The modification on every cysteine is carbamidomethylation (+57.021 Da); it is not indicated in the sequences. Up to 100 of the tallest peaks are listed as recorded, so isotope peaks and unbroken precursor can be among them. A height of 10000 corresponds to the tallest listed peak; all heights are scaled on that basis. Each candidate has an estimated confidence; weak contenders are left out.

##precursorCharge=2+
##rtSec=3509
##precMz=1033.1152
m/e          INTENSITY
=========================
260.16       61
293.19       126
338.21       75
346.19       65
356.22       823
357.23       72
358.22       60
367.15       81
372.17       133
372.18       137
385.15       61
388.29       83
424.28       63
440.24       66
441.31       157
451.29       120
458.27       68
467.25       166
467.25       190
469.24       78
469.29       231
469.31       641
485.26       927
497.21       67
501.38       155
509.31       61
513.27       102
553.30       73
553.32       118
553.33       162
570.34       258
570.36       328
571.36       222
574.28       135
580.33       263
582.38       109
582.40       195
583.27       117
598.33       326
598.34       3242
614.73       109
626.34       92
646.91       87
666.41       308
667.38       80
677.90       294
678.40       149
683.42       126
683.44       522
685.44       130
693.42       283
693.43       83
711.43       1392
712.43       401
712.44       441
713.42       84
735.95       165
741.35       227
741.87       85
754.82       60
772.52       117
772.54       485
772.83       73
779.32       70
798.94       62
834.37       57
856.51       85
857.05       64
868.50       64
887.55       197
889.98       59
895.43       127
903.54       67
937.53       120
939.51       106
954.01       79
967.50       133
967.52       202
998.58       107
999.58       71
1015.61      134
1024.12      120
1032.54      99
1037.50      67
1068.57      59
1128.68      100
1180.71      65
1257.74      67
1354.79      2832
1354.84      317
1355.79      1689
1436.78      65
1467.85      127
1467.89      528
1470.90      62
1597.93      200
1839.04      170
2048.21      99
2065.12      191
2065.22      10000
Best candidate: LLELEIPEIQDGTIILKK, probability 99%
Elemental formula: C95H165N21O29 | Theoretical neutral mass: 2064.2082 Da | Explained intensity: 72% | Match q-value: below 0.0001
Peak labels:
- b3-H2O, 338.21
- b3, 356.22
- int. ELE, 372.18
- a4, 441.31
- b4-H2O, 451.29
- b4, 469.31
- int. LELE, 485.26
- y4, 501.38
- b5-H2O, 580.33
- int. PEIQD, 583.27
- b5, 598.34
- y12^2, 677.90
- y12^2+i, 678.40
- a6, 683.44
- b6-H2O, 693.42
- b6, 711.43
- y8, 887.55
- b8, 937.53
- y9, 1015.61
- y11, 1257.74
- y12, 1354.79
- y12+i, 1355.79
- y13, 1467.89
- y16, 1839.04
- precursor, 2065.22

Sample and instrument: The biological source of the sample is Chryseobacterium nematophagum. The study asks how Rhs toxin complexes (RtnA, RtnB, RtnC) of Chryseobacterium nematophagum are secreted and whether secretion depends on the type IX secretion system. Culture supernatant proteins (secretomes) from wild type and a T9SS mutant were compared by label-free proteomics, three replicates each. Enzyme used for proteolysis: trypsin. Data acquired on timsTOF HT.